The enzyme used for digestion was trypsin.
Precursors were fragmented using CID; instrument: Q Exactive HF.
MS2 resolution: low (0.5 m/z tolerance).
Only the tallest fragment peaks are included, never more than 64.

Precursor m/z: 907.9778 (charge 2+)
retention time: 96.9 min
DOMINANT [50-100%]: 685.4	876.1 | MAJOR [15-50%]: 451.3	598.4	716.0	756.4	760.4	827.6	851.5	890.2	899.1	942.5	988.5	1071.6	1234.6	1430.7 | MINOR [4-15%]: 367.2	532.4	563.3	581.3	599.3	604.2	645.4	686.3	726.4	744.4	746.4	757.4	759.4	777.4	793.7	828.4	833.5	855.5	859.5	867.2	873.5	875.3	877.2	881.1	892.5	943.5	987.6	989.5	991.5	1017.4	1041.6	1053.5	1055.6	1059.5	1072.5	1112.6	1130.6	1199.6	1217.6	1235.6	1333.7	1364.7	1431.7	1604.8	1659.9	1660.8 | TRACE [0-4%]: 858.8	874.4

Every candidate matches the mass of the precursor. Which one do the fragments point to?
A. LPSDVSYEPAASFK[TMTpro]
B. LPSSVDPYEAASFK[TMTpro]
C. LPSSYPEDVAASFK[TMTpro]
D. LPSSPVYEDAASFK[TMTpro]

Option D, LPSSPVYEDAASFK[TMTpro]. Matches among the b and y ions: 15 for A, 17 for B, 17 for C and 22 for D.

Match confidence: confident, 99%
Assignments: 367.2 is b4-H2O | 451.3 is y1 | 563.3 is b6-H2O | 581.3 is b6 | 598.4 is y2 | 599.3 is y2 isotope | 685.4 is y3 | 686.3 is y3 isotope | 716.0 is y10 2+ | 726.4 is b7-H2O | 744.4 is b7 | 756.4 is y4 | 757.4 is y4 isotope | 759.4 is y11 2+ | 827.6 is y5 | 828.4 is y5 isotope | 851.5 is y13 2+ | 855.5 is b8-H2O | 873.5 is b8 | 874.4 is b8 isotope | 899.1 is parent-H2O 2+ | 942.5 is y6 | 943.5 is y6 isotope | 988.5 is b9 | 989.5 is b9 isotope | 1041.6 is b10-H2O | 1053.5 is y7-H2O | 1059.5 is b10 | 1071.6 is y7 | 1072.5 is y7 isotope | 1112.6 is b11-H2O | 1130.6 is b11 | 1199.6 is b12-H2O | 1234.6 is y8 | 1235.6 is y8 isotope | 1333.7 is y9 | 1364.7 is b13 | 1430.7 is y10 | 1431.7 is y10 isotope | 1604.8 is y12